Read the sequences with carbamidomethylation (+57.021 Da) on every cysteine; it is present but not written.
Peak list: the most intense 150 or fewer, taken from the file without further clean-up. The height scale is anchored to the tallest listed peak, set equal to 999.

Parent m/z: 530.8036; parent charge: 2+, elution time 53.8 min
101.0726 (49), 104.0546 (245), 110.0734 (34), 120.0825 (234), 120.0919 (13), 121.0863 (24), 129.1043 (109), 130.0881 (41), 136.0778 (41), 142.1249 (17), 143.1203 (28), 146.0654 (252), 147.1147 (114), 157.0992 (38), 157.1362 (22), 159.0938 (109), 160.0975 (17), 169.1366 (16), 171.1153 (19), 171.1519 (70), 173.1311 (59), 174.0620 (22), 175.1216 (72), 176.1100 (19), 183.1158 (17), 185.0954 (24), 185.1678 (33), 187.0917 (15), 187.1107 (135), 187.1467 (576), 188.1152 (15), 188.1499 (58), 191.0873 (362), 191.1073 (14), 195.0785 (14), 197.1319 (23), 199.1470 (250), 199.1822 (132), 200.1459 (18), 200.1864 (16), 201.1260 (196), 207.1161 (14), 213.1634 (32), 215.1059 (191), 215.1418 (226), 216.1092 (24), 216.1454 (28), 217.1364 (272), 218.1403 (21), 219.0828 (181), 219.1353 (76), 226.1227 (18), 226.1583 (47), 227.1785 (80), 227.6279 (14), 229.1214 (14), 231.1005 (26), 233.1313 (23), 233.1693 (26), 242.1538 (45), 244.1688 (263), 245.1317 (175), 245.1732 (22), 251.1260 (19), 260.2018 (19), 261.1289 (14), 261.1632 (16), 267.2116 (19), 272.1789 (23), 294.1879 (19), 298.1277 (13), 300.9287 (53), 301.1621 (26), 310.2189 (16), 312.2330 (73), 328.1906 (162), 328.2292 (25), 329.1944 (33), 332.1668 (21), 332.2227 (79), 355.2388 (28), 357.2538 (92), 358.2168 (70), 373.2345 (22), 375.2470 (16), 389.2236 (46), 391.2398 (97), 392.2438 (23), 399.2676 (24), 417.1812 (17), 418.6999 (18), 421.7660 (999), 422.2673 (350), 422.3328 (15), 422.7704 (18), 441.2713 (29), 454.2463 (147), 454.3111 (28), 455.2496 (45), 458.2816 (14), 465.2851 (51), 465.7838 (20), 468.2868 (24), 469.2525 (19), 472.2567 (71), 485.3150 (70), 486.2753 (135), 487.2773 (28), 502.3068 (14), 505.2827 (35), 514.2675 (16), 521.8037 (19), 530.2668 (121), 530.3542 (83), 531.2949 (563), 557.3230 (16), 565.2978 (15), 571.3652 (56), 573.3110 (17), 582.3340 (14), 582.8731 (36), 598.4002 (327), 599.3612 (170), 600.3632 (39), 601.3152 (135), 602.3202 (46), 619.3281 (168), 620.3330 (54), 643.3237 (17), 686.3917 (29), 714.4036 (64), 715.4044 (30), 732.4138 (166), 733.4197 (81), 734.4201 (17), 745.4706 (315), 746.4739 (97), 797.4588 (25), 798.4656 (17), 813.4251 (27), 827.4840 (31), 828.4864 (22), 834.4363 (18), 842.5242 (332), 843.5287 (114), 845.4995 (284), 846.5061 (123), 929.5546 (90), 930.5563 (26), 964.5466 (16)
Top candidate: MSPFLQLPK
Confidence: very high
Elemental formula: C50H81N11O12S | Precursor error: +13.1 ppm | Explained intensity: 42% | Backbone bonds with an ion: 8 of 8 | Precursor neutral mass: 1059.593 Da
Fragment ions:
| m/z | ion |
|---|---|
| 147.11 | y1 |
| 244.17 | y2 |
| 357.25 | y3 |
| 485.32 | y4 |
| 598.40 | y5 |
| 745.47 | y6 |
| 373.23 | y6++ |
| 842.52 | y7 |
| 421.77 | y7++ |
| 929.55 | y8 |
| 465.29 | y8++ |
| 219.08 | b2 |
| 129.10 | y1-H2O |
| 130.09 | y1-NH3 |
| 226.16 | y2-H2O |
| 468.29 | y4-NH3 |
| 298.13 | b3-H2O |
| 191.09 | a2 |
| 521.80 | prec-H2O++ |
| 332.17 | internal-SPF |
| 355.24 | internal-LQL |
| 358.22 | internal-PFL |
| 389.22 | internal-FLQ |
| 486.28 | internal-PFLQ |
| 502.31 | internal-FLQL |
| 599.36 | internal-PFLQL |
| 101.07 | imm Q |
| 104.05 | imm M |
| 120.08 | imm F |
| 121.09 | imm F iso1 |
| 245.17 | y2 iso1 |
| 422.27 | y7++ iso1 |
| 422.77 | y7++ iso2 |
| 465.78 | y8++ iso1 |
| 487.28 | internal-PFLQ iso1 |
| 600.36 | internal-PFLQL iso1 |
| 746.47 | y6 iso1 |
| 843.53 | y7 iso1 |
| 930.56 | y8 iso1 |

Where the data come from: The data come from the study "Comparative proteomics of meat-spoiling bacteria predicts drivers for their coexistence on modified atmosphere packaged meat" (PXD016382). Sample details: material: bacterial cells; medium: meat simulation medium; time: exponential growth phase. Digestion enzyme: trypsin. Instrument: Q Exactive HF-X (fragmentation by HCD).